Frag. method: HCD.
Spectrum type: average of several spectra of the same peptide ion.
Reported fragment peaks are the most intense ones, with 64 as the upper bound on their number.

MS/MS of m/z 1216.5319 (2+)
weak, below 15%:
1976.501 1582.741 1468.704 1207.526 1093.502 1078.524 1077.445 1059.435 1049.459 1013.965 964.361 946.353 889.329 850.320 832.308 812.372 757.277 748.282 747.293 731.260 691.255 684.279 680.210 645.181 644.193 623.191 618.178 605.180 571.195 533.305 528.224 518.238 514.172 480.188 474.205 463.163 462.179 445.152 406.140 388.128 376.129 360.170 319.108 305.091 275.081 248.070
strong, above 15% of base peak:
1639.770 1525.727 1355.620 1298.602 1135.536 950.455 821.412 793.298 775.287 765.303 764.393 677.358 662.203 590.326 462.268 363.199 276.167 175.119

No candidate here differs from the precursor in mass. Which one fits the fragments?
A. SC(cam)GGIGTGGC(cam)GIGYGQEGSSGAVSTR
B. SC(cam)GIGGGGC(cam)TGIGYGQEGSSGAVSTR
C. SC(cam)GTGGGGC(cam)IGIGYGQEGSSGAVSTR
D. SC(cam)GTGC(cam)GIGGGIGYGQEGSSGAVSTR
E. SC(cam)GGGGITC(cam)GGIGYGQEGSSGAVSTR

The answer is D.

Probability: 0.99
Peak assignments:
ion	m/z
y1 +R	175.119
y2 +T	276.167
y3 +S	363.199
y4 +V	462.268
y5 +A	533.305
y6 +G	590.326
y7 +S	677.358
y8 +S	764.393
y9 +G	821.412
y10 +E	950.455
y11 +Q	1078.524
y12 +G	1135.536
y13 +Y	1298.602
y14 +G	1355.620
y15 +I	1468.704
y16 +G	1525.727
y17 +G	1582.741
y18 +G	1639.770
y22++	1013.965
b2 +SC(cam)	248.070
b3 +G	305.091
b4 +T	406.140
b5 +G	463.163
b6 +C(cam)	623.191
b7 +G	680.210
b8 +I	793.298
b9 +G	850.320
b11 +GG	964.361
b12 +I	1077.445
b4-H2O	388.128
b5-H2O	445.152
b6-H2O	605.180
b7-H2O	662.203
b8-H2O	775.287
b9-H2O	832.308
b10-H2O	889.329
b11-H2O	946.353
b12-H2O	1059.435
a8	765.303
a12	1049.459
precursor-H2O++	1207.526
internal GC(cam)G	275.081
internal C(cam)GT	319.108
internal C(cam)GTG	376.129